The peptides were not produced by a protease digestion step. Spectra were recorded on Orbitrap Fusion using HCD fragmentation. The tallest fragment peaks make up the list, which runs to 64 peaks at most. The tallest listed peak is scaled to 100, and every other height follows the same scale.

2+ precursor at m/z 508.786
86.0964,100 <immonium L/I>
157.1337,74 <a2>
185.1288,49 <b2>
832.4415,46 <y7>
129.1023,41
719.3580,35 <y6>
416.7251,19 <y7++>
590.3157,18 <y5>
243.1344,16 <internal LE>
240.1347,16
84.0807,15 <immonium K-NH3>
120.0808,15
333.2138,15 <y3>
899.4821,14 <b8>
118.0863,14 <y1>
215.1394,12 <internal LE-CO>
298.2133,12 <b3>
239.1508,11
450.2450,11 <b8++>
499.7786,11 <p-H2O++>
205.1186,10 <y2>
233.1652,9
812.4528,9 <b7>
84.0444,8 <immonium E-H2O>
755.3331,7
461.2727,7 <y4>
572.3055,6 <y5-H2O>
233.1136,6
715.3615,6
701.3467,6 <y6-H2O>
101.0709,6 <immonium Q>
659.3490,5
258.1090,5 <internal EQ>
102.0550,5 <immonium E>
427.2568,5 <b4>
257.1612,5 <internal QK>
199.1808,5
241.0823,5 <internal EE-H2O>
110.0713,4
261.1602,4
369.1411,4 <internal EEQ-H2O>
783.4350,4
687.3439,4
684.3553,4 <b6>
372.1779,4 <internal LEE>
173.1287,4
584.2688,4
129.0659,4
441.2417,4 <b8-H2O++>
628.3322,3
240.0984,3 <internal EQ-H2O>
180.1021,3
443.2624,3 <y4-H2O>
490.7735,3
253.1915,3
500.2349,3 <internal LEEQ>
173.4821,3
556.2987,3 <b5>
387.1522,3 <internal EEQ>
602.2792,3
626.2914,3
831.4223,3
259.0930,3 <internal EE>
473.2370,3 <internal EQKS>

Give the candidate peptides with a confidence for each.
ALLEEQKSV
Confidence: 99%

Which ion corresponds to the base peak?
m/z 86.0964 is identified as immonium L/I, representing the immonium ion of leucine or isoleucine.

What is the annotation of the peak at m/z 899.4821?
At m/z 899.4821 the ion is b8, which denotes the first 8 residues (ALLEEQKS), charge 1+.